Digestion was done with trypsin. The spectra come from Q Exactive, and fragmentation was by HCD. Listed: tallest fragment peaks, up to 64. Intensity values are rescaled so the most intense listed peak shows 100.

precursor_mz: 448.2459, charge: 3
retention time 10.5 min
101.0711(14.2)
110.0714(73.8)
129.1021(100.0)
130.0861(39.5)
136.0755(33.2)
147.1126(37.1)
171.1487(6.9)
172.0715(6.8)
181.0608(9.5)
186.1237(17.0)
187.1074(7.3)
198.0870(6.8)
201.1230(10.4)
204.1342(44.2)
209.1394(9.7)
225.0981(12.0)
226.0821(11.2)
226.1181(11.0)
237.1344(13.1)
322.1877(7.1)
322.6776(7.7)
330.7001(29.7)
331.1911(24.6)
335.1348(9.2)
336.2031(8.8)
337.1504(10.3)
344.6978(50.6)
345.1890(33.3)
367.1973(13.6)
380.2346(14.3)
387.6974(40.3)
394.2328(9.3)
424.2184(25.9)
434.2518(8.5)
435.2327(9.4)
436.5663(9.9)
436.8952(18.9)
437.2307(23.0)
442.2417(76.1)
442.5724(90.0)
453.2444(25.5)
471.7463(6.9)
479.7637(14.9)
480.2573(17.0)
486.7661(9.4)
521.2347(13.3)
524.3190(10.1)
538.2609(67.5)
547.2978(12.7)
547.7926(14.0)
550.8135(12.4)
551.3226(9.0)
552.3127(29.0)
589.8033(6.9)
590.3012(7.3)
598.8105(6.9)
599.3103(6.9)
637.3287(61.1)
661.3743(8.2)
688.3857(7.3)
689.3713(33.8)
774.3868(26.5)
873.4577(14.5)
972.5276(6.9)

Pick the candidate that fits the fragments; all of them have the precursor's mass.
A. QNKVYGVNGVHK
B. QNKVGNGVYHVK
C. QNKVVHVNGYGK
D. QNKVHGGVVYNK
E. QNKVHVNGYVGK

Answer: C, QNKVVHVNGYGK. Count of matched b and y ions: 7 for A, 7 for B, 14 for C, 8 for D and 9 for E.

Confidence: very strong
Fragment ions: 129.10 = y1-H2O, 442.57 = parent-NH3 3+, 442.24 = parent-H2O 3+, 110.07 = immonium H, 538.26 = y5, 637.33 = y6, 344.70 = b6-H2O 2+, 204.13 = y2, 387.70 = y7 2+, 130.09 = y1-NH3, 147.11 = y1, 689.37 = b6-NH3, 345.19 = b6-NH3 2+, 136.08 = immonium Y, 552.31 = b5-NH3, 774.39 = y7, 424.22 = y4, 453.24 = b4-NH3, 437.23 = y8 2+, 186.12 = y2-H2O, 480.26 = b9-NH3 2+, 479.76 = b9-H2O 2+, 873.46 = y8, 101.07 = a1, 367.20 = y3, 521.23 = y5-NH3, 237.13 = VH internal, 550.81 = y10 2+, 225.10 = b2-H2O, 226.08 = b2-NH3, 209.14 = VH-CO internal, 486.77 = y9 2+, 394.23 = b7-H2O 2+, 335.13 = NGY internal, 336.20 = VVH internal, 590.30 = b11-NH3 2+, 187.11 = y2-NH3, 688.39 = b6-H2O, 589.80 = b11-H2O 2+, 598.81 = b11 2+, 599.31 = b11 2+ M+1, 972.53 = y9, 172.07 = NG internal